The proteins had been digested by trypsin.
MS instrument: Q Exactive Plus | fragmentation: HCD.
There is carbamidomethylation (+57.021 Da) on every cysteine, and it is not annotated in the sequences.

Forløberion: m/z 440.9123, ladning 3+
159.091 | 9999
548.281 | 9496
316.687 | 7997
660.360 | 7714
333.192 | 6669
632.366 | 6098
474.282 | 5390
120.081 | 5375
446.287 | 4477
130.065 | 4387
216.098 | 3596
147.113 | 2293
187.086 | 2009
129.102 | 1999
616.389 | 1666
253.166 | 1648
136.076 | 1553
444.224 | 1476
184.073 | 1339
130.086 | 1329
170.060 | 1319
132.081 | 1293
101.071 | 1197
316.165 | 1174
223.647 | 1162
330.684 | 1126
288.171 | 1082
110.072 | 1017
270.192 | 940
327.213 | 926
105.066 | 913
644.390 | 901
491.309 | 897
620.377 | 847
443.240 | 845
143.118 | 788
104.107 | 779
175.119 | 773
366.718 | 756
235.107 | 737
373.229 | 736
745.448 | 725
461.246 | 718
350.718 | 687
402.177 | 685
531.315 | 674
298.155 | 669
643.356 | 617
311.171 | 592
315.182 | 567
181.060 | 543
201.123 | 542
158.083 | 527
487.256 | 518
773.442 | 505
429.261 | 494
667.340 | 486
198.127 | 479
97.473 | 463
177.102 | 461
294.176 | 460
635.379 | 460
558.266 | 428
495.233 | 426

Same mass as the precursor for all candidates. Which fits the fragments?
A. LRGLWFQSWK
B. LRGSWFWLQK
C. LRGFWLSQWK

C fits best. b and y ions that find a matching peak: 6 for A, 3 for B and 10 for C.

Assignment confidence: near certain
Annotation: 101.071 = immonium Q, 120.081 = immonium F, 129.102 = y1-H2O, 130.086 = y1-NH3, 147.113 = y1, 159.091 = immonium W, 201.123 = internal LS, 216.098 = internal SQ, 253.166 = b2-NH3, 270.192 = b2, 315.182 = y2-H2O, 316.165 = y2-NH3, 327.213 = b3, 330.684 = b5(2+), 333.192 = y2, 402.177 = internal SQW, 443.240 = y3-H2O, 444.224 = y3-NH3, 446.287 = a4, 461.246 = y3, 474.282 = b4, 548.281 = y4, 632.366 = a5, 643.356 = y5-H2O, 660.360 = b5, 745.448 = a6, 773.442 = b6